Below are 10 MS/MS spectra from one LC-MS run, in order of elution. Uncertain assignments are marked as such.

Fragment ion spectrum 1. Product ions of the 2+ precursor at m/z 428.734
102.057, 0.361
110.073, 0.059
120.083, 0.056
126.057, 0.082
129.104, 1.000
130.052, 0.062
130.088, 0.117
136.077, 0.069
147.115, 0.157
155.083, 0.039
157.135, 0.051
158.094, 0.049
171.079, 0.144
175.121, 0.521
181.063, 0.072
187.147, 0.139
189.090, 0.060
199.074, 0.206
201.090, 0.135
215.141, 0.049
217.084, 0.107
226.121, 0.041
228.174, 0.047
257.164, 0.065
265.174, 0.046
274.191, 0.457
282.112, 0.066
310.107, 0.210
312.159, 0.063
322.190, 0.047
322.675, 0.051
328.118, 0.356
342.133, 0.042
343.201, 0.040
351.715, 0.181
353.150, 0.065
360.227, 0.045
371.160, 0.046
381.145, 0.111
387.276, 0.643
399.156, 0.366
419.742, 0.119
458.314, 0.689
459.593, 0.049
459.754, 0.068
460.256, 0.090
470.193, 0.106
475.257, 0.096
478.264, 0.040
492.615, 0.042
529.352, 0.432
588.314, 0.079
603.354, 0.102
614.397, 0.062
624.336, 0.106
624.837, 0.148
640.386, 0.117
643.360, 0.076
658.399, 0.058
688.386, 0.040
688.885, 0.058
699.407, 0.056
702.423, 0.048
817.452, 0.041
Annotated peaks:
y1 +R	175.121
y2 +V	274.191
y3 +L	387.276
y4 +A	458.314
y5 +A	529.352
y6 +E	658.399
b2 +ES[-18.0106]	199.074
b3 +E	328.118
b4 +A	399.156
b5 +A	470.193
y1-17	158.094
y2-17	257.164
y6-18	640.386
b2-18	181.063
b3-18	310.107
b4-18	381.145
a1	102.057
a2	171.079
a4	371.160
int. EA	201.090
Peptide call: ES[-18.0106]EAALVR (confidence 50%); else E[-18.0106]SEAALVR (confidence 30%); else ESE[-18.0106]AALVR (confidence 10%)

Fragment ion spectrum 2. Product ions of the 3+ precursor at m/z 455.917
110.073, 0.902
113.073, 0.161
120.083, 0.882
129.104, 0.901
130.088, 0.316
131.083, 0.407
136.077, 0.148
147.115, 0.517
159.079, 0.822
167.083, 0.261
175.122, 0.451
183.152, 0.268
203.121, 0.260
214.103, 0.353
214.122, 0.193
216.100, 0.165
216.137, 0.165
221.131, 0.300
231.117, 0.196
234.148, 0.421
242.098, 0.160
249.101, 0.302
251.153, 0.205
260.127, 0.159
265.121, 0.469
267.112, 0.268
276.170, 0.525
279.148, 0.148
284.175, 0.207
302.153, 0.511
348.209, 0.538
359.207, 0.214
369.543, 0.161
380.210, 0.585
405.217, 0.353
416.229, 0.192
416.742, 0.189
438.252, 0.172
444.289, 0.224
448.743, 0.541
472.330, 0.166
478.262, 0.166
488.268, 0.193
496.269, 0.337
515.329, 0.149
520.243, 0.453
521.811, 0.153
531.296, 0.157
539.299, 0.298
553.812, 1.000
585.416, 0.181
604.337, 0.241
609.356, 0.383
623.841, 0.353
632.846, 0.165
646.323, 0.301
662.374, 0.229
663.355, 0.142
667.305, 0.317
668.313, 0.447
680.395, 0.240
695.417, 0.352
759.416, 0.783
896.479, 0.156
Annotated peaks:
y1 +K	147.115
y2 +S	234.148
y4 +PL	444.289
y5 +A	515.329
y7 +PM[+15.9949]	759.416
y7^2	380.210
y8 +H	896.479
y8^2	448.743
y10^2 +PI	553.812
y10^3	369.543
y11^2 +T	604.337
y12^2 +G	632.846
b2 +TG	159.079
b3 +T	260.127
y1-18	129.104
y1-17	130.088
y2-18	216.137
y7-64	695.417
y8-64^2	416.742
y10-64^2	521.811
y12-18^2	623.841
a2	131.083
int. PIH	348.209
imm H	110.073
Peptide call: TGTPIHPM[+15.9949]APLSK (confidence 95%)

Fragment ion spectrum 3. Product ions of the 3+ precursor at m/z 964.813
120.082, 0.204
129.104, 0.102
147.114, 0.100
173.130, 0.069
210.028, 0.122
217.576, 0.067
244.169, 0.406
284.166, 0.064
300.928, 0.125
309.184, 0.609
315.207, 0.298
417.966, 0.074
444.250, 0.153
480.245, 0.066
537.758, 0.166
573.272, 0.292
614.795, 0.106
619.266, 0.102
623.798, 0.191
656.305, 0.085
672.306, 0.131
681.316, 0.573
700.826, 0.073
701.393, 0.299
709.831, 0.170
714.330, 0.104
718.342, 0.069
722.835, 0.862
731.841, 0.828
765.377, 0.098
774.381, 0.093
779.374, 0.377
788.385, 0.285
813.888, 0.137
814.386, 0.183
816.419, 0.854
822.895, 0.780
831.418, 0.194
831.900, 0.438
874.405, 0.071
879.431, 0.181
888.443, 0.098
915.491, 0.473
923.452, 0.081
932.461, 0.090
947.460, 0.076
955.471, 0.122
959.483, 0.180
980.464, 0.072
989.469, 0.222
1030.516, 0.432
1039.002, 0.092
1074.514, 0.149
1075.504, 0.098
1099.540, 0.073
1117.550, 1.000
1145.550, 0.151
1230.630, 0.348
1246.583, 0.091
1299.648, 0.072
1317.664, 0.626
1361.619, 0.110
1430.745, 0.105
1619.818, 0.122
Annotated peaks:
y1 +K	147.114
y2 +P	244.169
y3 +A	315.207
y4 +E	444.250
y7 +GSI	701.393
y8 +N[+0.9840]	816.419
y9 +V	915.491
y10 +D	1030.516
y11 +S	1117.550
y12 +L	1230.630
y13 +S	1317.664
y14 +L	1430.745
b5	619.266
b7 +IV	831.418
b8 +Q	959.483
b8^2	480.245
b9 +D	1074.514
b9^2	537.758
b10 +A	1145.550
b10^2	573.272
b11 +T	1246.583
b11^2	623.798
b12 +D	1361.619
b12^2	681.316
b13^2 +T	731.841
b14^2 +L	788.385
b15^2 +S	831.900
b16^2 +L	888.443
b18^2 +SD	989.469
b19^2 +V	1039.002
y1-18	129.104
y11-18	1099.540
y13-18	1299.648
b6-18	714.330
b7-17	814.386
b11-18^2	614.795
b12-18^2	672.306
b13-18^2	722.835
b14-18^2	779.374
b15-18^2	822.895
b16-18^2	879.431
b17-17^2	923.452
b18-18^2	980.464
Peptide call: TQDHHIVQDATDTLSLSDVN[+0.9840]GSIEAPK (confidence 99%)

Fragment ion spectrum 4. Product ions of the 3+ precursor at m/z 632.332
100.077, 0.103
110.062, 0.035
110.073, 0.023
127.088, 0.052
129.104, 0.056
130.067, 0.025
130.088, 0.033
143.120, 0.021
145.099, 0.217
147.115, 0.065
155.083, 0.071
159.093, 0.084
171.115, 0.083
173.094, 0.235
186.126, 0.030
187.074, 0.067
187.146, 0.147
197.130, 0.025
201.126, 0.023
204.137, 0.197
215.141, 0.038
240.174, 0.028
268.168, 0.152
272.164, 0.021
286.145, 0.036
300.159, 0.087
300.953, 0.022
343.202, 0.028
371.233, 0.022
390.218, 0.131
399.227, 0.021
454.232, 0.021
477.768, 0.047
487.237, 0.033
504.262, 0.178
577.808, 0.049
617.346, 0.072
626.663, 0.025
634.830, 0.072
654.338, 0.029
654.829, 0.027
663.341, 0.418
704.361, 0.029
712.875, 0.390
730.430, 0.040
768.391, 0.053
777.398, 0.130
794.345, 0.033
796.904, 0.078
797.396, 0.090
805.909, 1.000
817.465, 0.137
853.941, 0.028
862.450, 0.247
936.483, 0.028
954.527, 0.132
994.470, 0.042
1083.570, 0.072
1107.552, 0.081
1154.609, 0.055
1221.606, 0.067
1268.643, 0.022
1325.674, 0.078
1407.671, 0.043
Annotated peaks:
b2 +GE	187.074
b3 +V	286.145
b8	794.345
b10 +SL	994.470
b11 +I	1107.552
b12 +N	1221.606
b13 +W	1407.671
b15^2 +GK	796.904
y14-17^2	768.391
prec-17^3	626.663
imm H	110.073
imm W	159.093
Peptide call: GEVGNAEHSLINWGKAGR (confidence 30%)

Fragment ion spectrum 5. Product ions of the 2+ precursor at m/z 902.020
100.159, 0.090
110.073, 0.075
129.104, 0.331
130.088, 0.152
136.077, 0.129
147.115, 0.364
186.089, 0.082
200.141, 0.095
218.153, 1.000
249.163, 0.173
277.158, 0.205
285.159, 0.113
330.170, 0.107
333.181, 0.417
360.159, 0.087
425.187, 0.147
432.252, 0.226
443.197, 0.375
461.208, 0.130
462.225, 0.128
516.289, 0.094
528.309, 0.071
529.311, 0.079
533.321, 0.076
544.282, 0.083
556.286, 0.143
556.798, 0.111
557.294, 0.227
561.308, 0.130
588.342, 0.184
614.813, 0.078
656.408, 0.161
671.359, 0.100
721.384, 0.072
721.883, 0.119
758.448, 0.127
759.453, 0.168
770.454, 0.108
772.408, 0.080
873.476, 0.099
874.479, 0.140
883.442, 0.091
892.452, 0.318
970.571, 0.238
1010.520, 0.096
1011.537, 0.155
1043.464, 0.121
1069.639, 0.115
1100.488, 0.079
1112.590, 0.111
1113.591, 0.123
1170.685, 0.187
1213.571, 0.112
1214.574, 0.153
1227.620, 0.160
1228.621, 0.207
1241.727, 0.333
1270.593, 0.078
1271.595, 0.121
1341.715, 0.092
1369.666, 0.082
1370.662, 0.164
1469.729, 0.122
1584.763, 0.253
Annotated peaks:
y1 +K	147.115
y2 +A	218.153
y6	656.408
y7 +N	770.454
y9 +TV	970.571
y10 +V	1069.639
y11 +T	1170.685
y12 +A	1241.727
b2 +YL	277.158
b5 +ANV	561.308
y1-18	129.104
y1-17	130.088
y2-18	200.141
b5-17	544.282
a2	249.163
int. ANV	285.159
imm Y	136.077
Peptide call: YLANVATVTVNPELVAK picked at isotope +1 (confidence 99%)

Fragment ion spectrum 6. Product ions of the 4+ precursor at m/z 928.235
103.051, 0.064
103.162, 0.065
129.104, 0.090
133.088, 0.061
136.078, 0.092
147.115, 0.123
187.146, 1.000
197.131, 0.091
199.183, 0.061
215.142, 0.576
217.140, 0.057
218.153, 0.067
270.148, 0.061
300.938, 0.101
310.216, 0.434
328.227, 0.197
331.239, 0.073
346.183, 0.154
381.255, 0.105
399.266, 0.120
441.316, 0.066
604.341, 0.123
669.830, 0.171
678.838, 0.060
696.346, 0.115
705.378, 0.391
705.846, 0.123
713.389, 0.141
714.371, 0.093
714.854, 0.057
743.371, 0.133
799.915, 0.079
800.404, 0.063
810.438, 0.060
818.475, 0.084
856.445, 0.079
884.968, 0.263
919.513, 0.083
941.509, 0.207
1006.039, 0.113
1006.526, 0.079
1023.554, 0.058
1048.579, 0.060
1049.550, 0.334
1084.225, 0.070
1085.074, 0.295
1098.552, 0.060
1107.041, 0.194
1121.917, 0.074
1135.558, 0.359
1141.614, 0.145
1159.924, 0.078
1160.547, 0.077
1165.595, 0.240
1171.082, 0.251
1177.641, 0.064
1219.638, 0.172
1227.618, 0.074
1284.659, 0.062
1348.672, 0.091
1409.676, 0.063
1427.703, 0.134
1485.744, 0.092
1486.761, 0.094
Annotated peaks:
y1 +K	147.115
y2 +A	218.153
y3 +L	331.239
y6 +GSE	604.341
y7 +T	705.378
y8 +I	818.475
y9 +T	919.513
y12 +GDQ	1219.638
y13 +E	1348.672
y14 +H	1485.744
y14^2	743.371
y15^2 +L	799.915
y16^2 +I	856.445
y17^2 +G	884.968
y18^2 +I	941.509
y19^2 +E	1006.039
y20^2 +S	1049.550
y21^2 +A	1085.074
y22^2 +I	1141.614
y32^3	1084.225
y33^3 +I	1121.917
y34^3 +M	1165.595
b2 +TI	215.142
b3 +M	346.183
b13^2	678.838
b14 +A	1427.703
y1-18	129.104
b2-18	197.131
b7-18	714.371
b13-18^2	669.830
b14-18	1409.676
a2	187.146
Peptide call: TIMITGDHVETASAIASEIGILHEGDQTITGSELAK picked at isotope +1 (confidence 99%)

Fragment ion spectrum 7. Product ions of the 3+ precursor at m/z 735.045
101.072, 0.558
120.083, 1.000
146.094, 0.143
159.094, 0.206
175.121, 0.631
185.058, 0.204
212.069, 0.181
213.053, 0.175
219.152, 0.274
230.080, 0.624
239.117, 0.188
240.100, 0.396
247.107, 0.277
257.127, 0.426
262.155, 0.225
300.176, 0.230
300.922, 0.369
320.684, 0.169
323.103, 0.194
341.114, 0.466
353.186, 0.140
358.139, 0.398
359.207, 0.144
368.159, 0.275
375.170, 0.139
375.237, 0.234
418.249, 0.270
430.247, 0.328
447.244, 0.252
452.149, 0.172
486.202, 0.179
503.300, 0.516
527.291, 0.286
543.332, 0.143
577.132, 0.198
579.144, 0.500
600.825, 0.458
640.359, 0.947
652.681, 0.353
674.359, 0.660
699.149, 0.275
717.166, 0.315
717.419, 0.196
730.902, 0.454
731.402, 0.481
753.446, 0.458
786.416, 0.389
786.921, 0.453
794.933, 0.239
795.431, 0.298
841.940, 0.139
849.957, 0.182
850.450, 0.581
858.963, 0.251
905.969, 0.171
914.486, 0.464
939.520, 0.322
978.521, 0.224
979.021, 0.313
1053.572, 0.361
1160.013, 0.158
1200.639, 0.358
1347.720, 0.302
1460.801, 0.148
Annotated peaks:
y1 +R	175.121
y2 +S	262.155
y3 +L	375.237
y4 +Q	503.300
y5 +H	640.359
y5^2	320.684
y6 +L	753.446
y7 +W	939.520
y8 +N	1053.572
y8^2	527.291
y9 +F	1200.639
y9^2	600.825
y10 +F	1347.720
y10^2	674.359
y11 +L	1460.801
y11^2	730.902
y12^2 +Q	794.933
y13^2 +Q	858.963
b2 +DN	230.080
b3 +Q	358.139
b4 +Q	486.202
y12-17^2	786.416
y13-18^2	849.957
y13-17^2	850.450
y14-17^2	914.486
b2-18	212.069
b2-17	213.053
b3-17	341.114
int. QQ	257.127
int. WL	300.176
imm Q	101.072
imm F	120.083
imm W	159.094
y11^2 M+1	731.402
y12-17^2 M+1	786.921
y12^2 M+1	795.431
Peptide call: DNQQQQLFFNWLHQLSR picked at isotope +1 (confidence 99%)

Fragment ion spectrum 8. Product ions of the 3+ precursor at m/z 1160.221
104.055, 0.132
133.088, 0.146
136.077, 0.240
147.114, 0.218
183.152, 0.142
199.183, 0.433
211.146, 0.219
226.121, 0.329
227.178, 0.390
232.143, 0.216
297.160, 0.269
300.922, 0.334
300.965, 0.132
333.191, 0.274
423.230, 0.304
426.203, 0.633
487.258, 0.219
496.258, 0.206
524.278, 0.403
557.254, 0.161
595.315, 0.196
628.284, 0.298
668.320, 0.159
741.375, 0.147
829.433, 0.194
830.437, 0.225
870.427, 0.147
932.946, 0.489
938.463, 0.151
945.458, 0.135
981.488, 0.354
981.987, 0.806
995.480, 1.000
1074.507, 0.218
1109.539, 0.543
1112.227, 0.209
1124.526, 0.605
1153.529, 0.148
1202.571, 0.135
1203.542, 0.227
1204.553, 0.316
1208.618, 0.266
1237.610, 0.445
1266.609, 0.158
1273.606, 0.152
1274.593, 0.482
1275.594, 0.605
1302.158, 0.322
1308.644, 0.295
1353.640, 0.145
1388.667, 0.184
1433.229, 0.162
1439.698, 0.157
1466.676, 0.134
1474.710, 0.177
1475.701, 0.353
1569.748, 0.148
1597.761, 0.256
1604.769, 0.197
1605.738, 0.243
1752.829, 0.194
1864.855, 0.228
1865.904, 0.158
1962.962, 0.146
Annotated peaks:
y1 +K	147.114
y3 +FE	423.230
y4 +T	524.278
y5 +A	595.315
y8 +DDL	938.463
y9 +G	995.480
y10 +E	1124.526
y11 +L	1237.610
y12 +A	1308.644
y13 +M	1439.698
y17^2	932.946
b11	1153.529
b12 +I	1266.609
b13 +S	1353.640
int. PQA	297.160
int. PQAE	426.203
int. PQAEMA	628.284
imm M	104.055
Peptide call: QSGVSEFSTTEISM[+15.9949]LPQAEMALEGDDLATFEK picked at isotope +1 (confidence 80%); else QSGVSEFSTTEISMLPQAEM[+15.9949]ALEGDDLATFEK picked at isotope +1 (confidence 5%)

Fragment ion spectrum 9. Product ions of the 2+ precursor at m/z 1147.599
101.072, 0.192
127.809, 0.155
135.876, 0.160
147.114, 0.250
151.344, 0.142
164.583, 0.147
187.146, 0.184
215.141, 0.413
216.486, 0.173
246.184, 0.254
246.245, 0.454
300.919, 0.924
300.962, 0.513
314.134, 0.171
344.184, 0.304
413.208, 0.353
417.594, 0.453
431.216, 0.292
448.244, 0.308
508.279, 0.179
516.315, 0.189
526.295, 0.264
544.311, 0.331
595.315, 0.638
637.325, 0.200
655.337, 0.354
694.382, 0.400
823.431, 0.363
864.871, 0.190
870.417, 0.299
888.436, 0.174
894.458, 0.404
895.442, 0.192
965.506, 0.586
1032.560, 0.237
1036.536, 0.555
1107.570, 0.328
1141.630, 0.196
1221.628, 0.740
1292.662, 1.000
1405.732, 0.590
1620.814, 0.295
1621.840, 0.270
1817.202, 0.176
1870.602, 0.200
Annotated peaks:
y1 +K	147.114
y2 +V	246.184
y4 +SD	448.244
y5 +F	595.315
y6 +V	694.382
y7 +E	823.431
y8 +A	894.458
y9 +A	965.506
y10 +A	1036.536
y11 +A	1107.570
y12 +N	1221.628
y13 +A	1292.662
y14 +L	1405.732
y16 +SQ	1620.814
b2 +TL	215.141
b3 +E	344.184
b4 +S	431.216
b5 +L	544.311
b8 +ESQ	888.436
b4-18	413.208
b5-18	526.295
b6-18	655.337
b8-18	870.417
a2	187.146
imm Q	101.072
Peptide call: TLESLESQLANAAAAEVFSDVK picked at isotope +1 (confidence 99%)

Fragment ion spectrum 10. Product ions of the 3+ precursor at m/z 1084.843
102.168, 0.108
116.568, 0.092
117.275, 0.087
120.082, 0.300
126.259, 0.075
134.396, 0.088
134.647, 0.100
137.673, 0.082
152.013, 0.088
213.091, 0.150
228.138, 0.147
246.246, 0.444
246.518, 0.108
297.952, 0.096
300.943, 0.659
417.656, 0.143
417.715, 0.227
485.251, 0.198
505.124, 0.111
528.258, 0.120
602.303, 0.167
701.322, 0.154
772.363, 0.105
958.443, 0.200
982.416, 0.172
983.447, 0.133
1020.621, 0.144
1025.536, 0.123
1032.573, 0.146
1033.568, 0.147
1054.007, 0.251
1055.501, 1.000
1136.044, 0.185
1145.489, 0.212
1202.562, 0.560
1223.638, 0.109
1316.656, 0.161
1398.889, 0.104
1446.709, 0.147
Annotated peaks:
y5	485.251
y7 +TD	701.322
y8 +A	772.363
y9 +W	958.443
y10 +P	1055.501
y10^2	528.258
y11 +F	1202.562
y13 +MI	1446.709
y19^2	1054.007
b2 +IN	228.138
b8	982.416
b9 +Y	1145.489
imm F	120.082
Peptide call: INESDM[+15.9949]YLYPDLSTFMIFPWATDSHGGK picked at isotope +1 (confidence 90%)

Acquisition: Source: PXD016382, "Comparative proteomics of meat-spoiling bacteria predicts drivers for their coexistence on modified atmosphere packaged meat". Recorded for this sample: material: bacterial cells; medium: meat simulation medium; time: exponential growth phase. Cleaved with trypsin. The instrument in this experiment was Q Exactive HF-X; ions were fragmented by HCD.